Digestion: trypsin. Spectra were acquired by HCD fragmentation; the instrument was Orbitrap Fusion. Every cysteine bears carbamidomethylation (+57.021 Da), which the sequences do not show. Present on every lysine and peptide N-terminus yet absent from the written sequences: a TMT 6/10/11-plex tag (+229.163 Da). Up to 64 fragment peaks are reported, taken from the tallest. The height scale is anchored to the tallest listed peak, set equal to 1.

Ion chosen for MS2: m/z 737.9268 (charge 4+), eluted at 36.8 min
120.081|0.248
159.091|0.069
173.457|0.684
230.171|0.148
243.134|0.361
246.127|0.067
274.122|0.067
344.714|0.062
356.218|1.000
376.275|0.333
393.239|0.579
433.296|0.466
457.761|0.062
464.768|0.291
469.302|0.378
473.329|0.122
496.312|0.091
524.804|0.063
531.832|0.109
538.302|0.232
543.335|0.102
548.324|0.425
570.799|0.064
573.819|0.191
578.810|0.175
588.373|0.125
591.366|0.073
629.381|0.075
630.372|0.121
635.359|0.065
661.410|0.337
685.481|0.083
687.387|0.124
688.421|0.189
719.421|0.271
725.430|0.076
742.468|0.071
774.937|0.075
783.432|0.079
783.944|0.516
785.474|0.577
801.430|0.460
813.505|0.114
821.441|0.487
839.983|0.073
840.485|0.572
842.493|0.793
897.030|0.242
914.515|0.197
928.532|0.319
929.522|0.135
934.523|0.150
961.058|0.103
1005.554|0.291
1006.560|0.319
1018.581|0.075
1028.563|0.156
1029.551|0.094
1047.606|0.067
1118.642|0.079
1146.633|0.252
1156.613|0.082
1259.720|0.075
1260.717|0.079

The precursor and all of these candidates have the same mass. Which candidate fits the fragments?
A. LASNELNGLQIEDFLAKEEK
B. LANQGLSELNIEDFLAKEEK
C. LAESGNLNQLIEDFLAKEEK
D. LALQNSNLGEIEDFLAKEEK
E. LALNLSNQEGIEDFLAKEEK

Result: C, LAESGNLNQLIEDFLAKEEK.

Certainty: 90%
What each peak is:
imm F 120.081
tag ion 230.171
int. LIE 356.218
y1 376.275
y4++ 496.312
y5++ 531.832
b3 543.335
y6++ 588.373
b4 630.372
b5 687.387
y8++ 719.421
y9-H2O++ 774.937
y9++ 783.944
b6 801.430
y10++ 840.485
y11++ 897.030
b7 914.515
y12++ 961.058
b8 1028.563
b9 1156.613